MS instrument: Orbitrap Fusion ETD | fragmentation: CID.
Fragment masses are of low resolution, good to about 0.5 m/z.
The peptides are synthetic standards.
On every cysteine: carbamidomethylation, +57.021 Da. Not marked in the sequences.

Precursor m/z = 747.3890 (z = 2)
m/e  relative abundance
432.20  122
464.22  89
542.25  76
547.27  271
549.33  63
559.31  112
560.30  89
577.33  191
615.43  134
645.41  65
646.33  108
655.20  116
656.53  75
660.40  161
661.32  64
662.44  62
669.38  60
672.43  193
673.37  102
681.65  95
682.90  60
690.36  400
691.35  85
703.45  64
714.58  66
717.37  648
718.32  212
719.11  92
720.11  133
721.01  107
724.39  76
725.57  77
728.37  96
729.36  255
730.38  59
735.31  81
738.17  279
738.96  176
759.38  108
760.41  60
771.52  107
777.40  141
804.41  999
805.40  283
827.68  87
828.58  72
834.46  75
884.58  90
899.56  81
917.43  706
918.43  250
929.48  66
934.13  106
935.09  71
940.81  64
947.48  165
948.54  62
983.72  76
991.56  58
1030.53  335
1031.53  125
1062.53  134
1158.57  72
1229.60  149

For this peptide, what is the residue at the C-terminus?
That is histidine (H).

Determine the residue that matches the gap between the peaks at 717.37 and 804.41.
The residue matching the gap of 87.04 is serine (S), residue mass 87.03.

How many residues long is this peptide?
It contains 13 residues.

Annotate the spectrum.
{"432.20": "y3", "464.22": "b4", "547.27": "y4", "549.33": "a5", "559.31": "b5-H2O", "577.33": "b5", "615.43": "y11++", "660.40": "y5", "661.32": "y5 isotope", "672.43": "b6-H2O", "690.36": "b6", "691.35": "b6 isotope", "717.37": "y6", "718.32": "y6 isotope", "759.38": "b7-H2O", "777.40": "b7", "804.41": "y7", "805.40": "y7 isotope", "834.46": "b8", "917.43": "y8", "918.43": "y8 isotope", "929.48": "b9-H2O", "947.48": "b9", "948.54": "b9 isotope", "1030.53": "y9", "1031.53": "y9 isotope", "1062.53": "b10", "1158.57": "y10", "1229.60": "y11"}

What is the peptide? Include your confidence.
YTAQLLSGLDYLH [almost certain, 99%]

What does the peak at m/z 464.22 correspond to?
m/z 464.22 is labelled b4, which refers to the first 4 residues (YTAQ), charge 1+.

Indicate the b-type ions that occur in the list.
b4, b5, b6, b7, b8, b9 and b10.

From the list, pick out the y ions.
y3, y4, y5, y6, y7, y8, y9, y10 and y11.